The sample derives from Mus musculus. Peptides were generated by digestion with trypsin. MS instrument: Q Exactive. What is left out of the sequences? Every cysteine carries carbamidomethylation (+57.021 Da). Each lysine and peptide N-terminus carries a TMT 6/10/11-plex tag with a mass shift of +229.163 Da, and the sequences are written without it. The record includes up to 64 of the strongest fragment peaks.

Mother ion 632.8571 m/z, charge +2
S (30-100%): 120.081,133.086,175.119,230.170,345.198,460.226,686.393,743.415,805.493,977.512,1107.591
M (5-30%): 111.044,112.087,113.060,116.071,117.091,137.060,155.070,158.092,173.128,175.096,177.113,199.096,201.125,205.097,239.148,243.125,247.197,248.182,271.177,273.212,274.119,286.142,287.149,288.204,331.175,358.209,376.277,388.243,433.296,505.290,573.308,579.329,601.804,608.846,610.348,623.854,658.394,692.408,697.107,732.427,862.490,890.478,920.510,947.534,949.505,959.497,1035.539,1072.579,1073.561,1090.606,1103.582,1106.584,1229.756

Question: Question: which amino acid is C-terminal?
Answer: R, that is, arginine.

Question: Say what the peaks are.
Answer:
| m/z | ion |
|---|---|
| 175.119 | y1 +R |
| 288.204 | y2 +L |
| 579.329 | y5 +GFS |
| 692.408 | y6 +L |
| 805.493 | y7 +L |
| 920.510 | y8 +D |
| 345.198 | b1 +D |
| 460.226 | b2 +D |
| 573.308 | b3 +L |
| 686.393 | b4 +L |
| 743.415 | b5 +G |
| 890.478 | b6 +F |
| 977.512 | b7 +S |
| 1090.606 | b8 +L |
| 158.092 | y1-NH3 |
| 271.177 | y2-NH3 |
| 358.209 | y3-NH3 |
| 959.497 | b7-H2O |
| 1072.579 | b8-H2O |
| 658.394 | a4 |
| 862.490 | a6 |
| 623.854 | precursor-H2O++ |
| 173.128 | internal-SL-CO |
| 201.125 | internal-SL |
| 205.097 | internal-GF |
| 112.087 | immonium R-NH3 |
| 120.081 | immonium F |
| 230.170 | cleaved tag |

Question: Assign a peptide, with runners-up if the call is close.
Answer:
- DDLLGFSLR (prob. 99%)

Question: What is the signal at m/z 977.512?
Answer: m/z: 977.512 | Ion: b7 | Description: the first 7 residues (DDLLGFS), charge 1+

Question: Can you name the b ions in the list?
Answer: b1, b2, b3, b4, b5, b6, b7 and b8.